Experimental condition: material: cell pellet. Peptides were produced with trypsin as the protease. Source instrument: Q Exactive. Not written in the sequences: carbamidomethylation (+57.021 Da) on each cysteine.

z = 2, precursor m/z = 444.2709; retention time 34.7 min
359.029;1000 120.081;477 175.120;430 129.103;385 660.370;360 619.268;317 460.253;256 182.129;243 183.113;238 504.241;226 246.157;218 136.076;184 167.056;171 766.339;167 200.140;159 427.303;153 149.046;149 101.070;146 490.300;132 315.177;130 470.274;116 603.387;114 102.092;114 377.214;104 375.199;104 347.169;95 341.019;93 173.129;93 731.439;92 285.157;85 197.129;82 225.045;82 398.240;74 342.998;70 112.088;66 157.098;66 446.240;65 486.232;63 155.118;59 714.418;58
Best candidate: GVQLLTTR
Confidence: 99%
Close rivals: nothing close
Modified residues: none
Chemical formula: C38H70N12O12
Precursor mass error: +4.1 ppm
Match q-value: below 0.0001
Protein match: HD domain-containing protein (HMPREF9195_01879, A0AA87NQV0)
Location: 178-185
Residues whose order the peaks leave open: G1-V2
Explained peaks:
359.029;1000 [unknown] 120.081;477 [unknown] 175.120;430 [y1] 129.103;385 [a2] 660.370;360 [unknown] 619.268;317 [unknown] 460.253;256 [unknown] 182.129;243 [unknown] 183.113;238 [unknown] 504.241;226 [unknown] 246.157;218 [unknown] 136.076;184 [unknown] 167.056;171 [unknown] 766.339;167 [unknown] 200.140;159 [unknown] 427.303;153 [unknown] 149.046;149 [unknown] 101.070;146 [imm. Q] 490.300;132 [y4] 315.177;130 [unknown] 470.274;116 [unknown] 603.387;114 [y5] 102.092;114 [unknown] 377.214;104 [y3] 375.199;104 [unknown] 347.169;95 [unknown] 341.019;93 [unknown] 173.129;93 [unknown] 731.439;92 [y6] 285.157;85 [b3] 197.129;82 [unknown] 225.045;82 [unknown] 398.240;74 [b4] 342.998;70 [unknown] 112.088;66 [imm. R-NH3] 157.098;66 [b2] 446.240;65 [unknown] 486.232;63 [unknown] 155.118;59 [unknown] 714.418;58 [y6-NH3]